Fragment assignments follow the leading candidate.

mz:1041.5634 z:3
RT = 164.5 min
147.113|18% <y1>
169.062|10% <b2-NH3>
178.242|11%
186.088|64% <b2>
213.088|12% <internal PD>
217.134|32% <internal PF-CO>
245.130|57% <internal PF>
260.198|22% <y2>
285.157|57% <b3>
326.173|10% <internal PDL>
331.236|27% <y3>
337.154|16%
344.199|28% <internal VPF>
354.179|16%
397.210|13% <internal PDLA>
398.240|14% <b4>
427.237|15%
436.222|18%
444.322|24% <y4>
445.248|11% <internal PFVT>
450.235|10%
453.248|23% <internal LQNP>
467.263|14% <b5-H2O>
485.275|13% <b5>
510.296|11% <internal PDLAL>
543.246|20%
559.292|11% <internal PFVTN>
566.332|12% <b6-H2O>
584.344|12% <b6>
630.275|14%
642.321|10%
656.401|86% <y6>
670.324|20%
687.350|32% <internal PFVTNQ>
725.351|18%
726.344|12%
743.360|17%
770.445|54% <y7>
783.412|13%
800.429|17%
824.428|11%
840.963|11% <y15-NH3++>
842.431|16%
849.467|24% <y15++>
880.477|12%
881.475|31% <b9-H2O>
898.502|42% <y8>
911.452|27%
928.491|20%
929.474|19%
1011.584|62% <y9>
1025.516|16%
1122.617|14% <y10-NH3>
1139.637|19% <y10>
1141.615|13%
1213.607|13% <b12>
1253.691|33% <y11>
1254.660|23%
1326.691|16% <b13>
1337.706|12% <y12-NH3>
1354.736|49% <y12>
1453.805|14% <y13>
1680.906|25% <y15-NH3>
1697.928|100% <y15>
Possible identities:
1. GQVLSVSIDEANLVPFVTNQLQNPDLALK, 0.99
Calculated monoisotopic mass: 3121.6659 Da
Intensity explained: 75%
Backbone bonds with an ion: 20 of 28
Order not shown by the fragments: G1-Q2, S7-N12, P15-F16, P24-D25

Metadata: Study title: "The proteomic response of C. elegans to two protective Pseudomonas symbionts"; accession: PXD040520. Taxonomy: Caenorhabditis elegans. Sample conditions: material: whole body; genotype: wild type; treatment: Pseudomonas lurida MYb11; time: 12 h post L4 (young adult); medium: peptone-free medium plates. Protease used: trypsin. The spectra come from Orbitrap Fusion Lumos, and fragmentation was by HCD.